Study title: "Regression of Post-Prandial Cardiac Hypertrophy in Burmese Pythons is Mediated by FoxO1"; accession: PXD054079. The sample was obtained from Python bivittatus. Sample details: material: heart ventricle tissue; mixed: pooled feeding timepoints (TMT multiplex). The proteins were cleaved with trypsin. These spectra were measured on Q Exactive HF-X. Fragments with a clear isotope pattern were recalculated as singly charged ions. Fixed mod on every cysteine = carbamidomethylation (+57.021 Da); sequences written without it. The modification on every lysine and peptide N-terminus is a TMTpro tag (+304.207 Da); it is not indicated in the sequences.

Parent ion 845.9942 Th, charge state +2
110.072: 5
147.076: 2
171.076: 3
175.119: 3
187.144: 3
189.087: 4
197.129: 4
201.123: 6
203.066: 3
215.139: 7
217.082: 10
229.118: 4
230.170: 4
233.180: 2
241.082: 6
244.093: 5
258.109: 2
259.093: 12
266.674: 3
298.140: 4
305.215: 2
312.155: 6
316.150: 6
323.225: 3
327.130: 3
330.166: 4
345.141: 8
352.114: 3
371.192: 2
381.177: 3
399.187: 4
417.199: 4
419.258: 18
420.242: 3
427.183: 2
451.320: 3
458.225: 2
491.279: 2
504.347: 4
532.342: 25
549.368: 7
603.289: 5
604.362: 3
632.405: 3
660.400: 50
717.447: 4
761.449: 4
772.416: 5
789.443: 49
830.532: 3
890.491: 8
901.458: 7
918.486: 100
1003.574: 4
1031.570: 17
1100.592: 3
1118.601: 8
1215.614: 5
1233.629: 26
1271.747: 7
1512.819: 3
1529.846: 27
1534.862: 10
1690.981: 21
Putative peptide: DALLIIQW(+31.99)NIR (0.40)
Observed mass: 1689.974 Da
Identified fragments: 175.12 = y1+, 305.22 = whole tag, 420.24 = b1+, 491.28 = b2+, 603.29 = y4-NH3+, 604.36 = b3+, 717.45 = b4+, 830.53 = b5+, 1271.75 = y10+, 1690.98 = p+